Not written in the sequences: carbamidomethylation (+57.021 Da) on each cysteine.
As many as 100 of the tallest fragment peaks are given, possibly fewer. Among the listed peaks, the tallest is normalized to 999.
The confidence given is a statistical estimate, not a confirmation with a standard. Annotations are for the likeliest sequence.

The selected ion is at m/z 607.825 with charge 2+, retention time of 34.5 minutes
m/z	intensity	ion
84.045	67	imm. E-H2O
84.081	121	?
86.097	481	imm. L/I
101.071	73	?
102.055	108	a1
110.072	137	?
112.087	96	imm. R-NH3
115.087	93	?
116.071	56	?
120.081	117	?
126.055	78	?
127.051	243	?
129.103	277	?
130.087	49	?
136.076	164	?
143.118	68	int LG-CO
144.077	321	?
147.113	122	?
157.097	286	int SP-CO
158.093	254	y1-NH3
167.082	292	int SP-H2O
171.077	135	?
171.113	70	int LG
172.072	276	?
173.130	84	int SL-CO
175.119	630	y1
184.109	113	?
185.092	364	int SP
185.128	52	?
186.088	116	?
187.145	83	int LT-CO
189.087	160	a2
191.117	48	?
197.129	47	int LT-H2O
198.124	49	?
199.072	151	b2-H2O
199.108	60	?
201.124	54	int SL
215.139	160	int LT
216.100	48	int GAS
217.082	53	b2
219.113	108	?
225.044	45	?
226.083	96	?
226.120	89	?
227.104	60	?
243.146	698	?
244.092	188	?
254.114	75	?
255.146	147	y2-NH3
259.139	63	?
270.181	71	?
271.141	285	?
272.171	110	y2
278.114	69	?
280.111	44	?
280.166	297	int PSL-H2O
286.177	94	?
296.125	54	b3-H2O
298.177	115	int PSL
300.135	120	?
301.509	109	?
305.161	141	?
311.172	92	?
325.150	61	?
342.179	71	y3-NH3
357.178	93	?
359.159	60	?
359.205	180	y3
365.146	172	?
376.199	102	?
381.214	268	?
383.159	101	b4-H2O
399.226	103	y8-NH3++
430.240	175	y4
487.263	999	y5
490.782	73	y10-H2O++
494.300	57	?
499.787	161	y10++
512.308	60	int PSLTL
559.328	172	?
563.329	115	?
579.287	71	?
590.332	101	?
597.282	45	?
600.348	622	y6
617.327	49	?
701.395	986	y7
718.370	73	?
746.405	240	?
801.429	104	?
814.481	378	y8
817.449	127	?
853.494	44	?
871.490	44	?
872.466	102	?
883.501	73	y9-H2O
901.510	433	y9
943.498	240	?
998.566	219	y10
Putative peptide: ESPSLTLGASPR [confident]
Modifications: none
Elemental formula: C51H87N15O19
Intensity explained: 54%
Bond coverage: 10 of 11
Protein: MoxR family ATPase (OGH68_13705, A0ABY6I616)
Precursor neutral mass: 1213.635 Da

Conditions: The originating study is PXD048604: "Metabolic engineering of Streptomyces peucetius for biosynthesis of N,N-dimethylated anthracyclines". The sample material stems from Streptomyces peucetius subsp. caesius. The digestion used trypsin. For these measurements the instrument was Q Exactive HF and fragmentation was done by HCD.